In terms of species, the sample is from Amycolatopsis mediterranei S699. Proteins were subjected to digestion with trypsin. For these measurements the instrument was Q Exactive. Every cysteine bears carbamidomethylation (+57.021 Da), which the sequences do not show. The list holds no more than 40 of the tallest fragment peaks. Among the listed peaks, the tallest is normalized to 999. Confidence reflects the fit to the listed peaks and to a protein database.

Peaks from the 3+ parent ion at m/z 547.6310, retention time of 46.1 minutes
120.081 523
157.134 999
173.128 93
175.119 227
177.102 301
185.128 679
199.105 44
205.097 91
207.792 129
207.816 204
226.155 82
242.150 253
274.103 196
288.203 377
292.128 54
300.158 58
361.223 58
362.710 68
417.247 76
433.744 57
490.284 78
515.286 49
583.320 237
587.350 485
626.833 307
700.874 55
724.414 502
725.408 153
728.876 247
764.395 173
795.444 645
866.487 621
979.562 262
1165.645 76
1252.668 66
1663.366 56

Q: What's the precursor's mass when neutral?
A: 1639.871 Da, where the mass equals 3 times (m/z − 1.00728).

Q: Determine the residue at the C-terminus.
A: R, that is, arginine.

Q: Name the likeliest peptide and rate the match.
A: LAGFSGELAAHGIELR (99%)

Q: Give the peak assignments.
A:
120.081 → imm. F
157.134 → a2
175.119 → y1
177.102 → internal GF-CO
185.128 → b2
205.097 → internal GF
242.150 → b3
274.103 → internal SGE
288.203 → y2
292.128 → internal GFS
300.158 → internal GEL
362.710 → y6(2+)
417.247 → y3
433.744 → y8(2+)
490.284 → y9(2+)
583.320 → y11(2+)
587.350 → y5
626.833 → y12(2+)
724.414 → y6
728.876 → y14(2+)
764.395 → y15(2+)
795.444 → y7
866.487 → y8
979.562 → y9
1165.645 → y11
1252.668 → y12

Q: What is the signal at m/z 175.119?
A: At m/z 175.119 the ion is y1, which denotes the last residue (R), charge 1+.

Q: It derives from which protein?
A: LacI family transcriptional regulator (RAM_35590, A0A9R0P3N1), residues 207 to 222.

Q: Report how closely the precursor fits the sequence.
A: Calculated m/z: 547.6300; error: +1.8 ppm.